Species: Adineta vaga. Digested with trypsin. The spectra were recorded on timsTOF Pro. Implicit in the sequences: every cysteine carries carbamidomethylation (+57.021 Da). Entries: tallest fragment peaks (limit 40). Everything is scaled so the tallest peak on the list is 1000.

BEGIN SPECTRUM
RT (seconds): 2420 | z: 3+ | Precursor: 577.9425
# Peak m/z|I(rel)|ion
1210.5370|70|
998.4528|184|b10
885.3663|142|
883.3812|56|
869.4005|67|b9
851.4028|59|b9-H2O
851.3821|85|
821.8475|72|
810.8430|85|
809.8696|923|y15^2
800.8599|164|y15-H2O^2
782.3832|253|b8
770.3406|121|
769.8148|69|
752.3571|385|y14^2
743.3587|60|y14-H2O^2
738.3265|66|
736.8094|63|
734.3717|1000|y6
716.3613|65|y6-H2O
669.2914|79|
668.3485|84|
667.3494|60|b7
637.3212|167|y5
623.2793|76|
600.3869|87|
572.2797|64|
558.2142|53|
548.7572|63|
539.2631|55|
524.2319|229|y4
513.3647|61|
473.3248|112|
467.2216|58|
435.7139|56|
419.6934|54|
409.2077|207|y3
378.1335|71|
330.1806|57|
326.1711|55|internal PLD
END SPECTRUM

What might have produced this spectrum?
IDGRPGADSEPLDFDK
Probability: 99%
Other contenders: none close

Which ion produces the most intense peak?
The m/z 734.3717 peak is y6, meaning the last 6 residues (PLDFDK), charge 1+.

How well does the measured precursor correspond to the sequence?
The mass error is -3.2 ppm, as the calculated m/z is 577.9443.